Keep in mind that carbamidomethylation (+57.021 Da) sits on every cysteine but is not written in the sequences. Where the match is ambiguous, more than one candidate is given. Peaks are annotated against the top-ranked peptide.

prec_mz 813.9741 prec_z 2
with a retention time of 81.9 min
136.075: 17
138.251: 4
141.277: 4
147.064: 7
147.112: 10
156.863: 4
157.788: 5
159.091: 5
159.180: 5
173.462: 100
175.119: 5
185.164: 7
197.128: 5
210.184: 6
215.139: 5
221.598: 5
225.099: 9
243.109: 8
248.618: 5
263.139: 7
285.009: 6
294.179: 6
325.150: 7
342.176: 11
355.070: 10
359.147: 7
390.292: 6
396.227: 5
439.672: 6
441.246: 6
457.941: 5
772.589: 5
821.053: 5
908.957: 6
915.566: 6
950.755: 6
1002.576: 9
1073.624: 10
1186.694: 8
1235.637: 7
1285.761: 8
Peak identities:
y1: 147.11
y9: 1002.58
y10: 1073.62
y11: 1186.69
y12: 1285.76
b2: 243.11
b3: 342.18
b4: 441.25
b2-H2O: 225.10
b3-NH3: 325.15
Sequence: QNVVLATIE(me)GLSQLK
P(correct): 35%
Observed mass: 1625.934 Da

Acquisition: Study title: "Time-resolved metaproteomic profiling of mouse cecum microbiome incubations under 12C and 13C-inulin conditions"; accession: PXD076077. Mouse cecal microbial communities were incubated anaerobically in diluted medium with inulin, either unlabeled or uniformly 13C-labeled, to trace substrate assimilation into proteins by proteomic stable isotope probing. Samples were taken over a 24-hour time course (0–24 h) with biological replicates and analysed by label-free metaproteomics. Cecal microbial cells incubated anaerobically at 37 °C in 10-fold diluted Gifu medium with 4 g/l inulin or U-13C-inulin; proteins trypsin-digested; label-free DDA LC-MS/MS on Orbitrap Fusion. Digestion was done with trypsin. MS2 spectra: HCD, acquired on Orbitrap Fusion.